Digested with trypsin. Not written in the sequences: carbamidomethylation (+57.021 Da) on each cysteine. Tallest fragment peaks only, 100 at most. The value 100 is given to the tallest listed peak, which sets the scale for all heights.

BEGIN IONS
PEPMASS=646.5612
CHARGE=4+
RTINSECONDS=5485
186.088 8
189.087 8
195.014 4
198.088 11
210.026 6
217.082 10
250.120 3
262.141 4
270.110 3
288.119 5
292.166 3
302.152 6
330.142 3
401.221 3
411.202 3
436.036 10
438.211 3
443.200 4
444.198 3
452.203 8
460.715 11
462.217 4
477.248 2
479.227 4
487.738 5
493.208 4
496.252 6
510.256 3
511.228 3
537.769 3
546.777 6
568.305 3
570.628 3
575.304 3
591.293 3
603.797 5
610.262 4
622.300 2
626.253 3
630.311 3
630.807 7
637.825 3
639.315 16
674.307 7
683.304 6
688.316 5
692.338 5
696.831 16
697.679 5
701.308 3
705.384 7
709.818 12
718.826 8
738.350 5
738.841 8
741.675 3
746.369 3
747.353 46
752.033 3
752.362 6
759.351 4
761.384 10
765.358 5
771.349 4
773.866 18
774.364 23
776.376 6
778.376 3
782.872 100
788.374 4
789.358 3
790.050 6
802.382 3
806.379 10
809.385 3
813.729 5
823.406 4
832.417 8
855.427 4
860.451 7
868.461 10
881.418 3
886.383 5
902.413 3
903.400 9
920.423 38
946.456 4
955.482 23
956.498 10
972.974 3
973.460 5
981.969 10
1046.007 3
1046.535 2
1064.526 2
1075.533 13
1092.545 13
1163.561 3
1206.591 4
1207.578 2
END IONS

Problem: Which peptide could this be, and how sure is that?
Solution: GSANYKANNVATDANHSYTSRVDK, confident, 99%

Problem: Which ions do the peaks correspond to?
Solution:
internal-AN	186.088
internal-TS	189.087
b3-H2O	198.088
internal-TD	217.082
y2	262.141
internal-ATD-H2O	270.110
internal-ATD	288.119
internal-YK	292.166
b6-H2O^2	302.152
b4	330.142
b9-NH3^2	452.203
b9^2	460.715
internal-ANYK	477.248
b5	493.208
b10^2	510.256
y9-H2O^2	537.769
y9^2	546.777
y10^2	603.797
y11-H2O^2	630.311
y11-NH3^2	630.807
y11^2	639.315
y12-NH3^2	688.316
b7	692.338
y12^2	696.831
y19^3	697.679
y6	705.384
y13-H2O^2	738.350
y13-NH3^2	738.841
b21^3	741.675
y13^2	747.353
y20^3	752.033
y20^3 M+1	752.362
y14-H2O^2	773.866
y14-NH3^2	774.364
y14^2	782.872
b8-H2O	788.374
b8-NH3	789.358
y21^3	790.050
b8	806.379
y22^3	813.729
y15-H2O^2	823.406
y15^2	832.417
y7	868.461
b9-H2O	902.413
b9-NH3	903.400
b9	920.423
y17^2	946.456
y8	955.482
y18-H2O^2	972.974
y18-NH3^2	973.460
y18^2	981.969
y19^2	1046.007
y9-NH3	1075.533
y9	1092.545
y10	1206.591

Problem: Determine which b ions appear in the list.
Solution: b4, b5, b7, b8, b9, b10 and b21.